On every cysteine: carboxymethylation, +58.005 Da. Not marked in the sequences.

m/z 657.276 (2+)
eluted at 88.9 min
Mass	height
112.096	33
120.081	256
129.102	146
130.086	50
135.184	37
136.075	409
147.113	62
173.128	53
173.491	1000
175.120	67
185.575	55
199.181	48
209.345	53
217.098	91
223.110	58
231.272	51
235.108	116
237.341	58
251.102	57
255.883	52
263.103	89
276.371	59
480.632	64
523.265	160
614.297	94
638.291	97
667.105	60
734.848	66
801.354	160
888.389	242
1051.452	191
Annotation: 175.120 -> y1, 523.265 -> y4, 638.291 -> y5, 801.354 -> y6, 888.389 -> y7, 1051.452 -> y8, 263.103 -> b2, 235.108 -> a2, 223.110 -> int(YS-CO), 251.102 -> int(YS), 120.081 -> imm F, 136.075 -> imm Y
Best match: FDYSYDNSFR - 0.99
Mods: none | Elemental formula: C60H76N14O20 | Monoisotopic mass: 1312.5360 Da | Explained intensity: 47% | Observed mass: 1312.537 Da

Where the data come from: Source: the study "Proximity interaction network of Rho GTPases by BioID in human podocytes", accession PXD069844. Taxonomy: Homo sapiens. Sample details: material: immortalized podocytes, streptavidin pulldown. The sample was digested using trypsin. Tandem mass spectra were obtained on Orbitrap Fusion.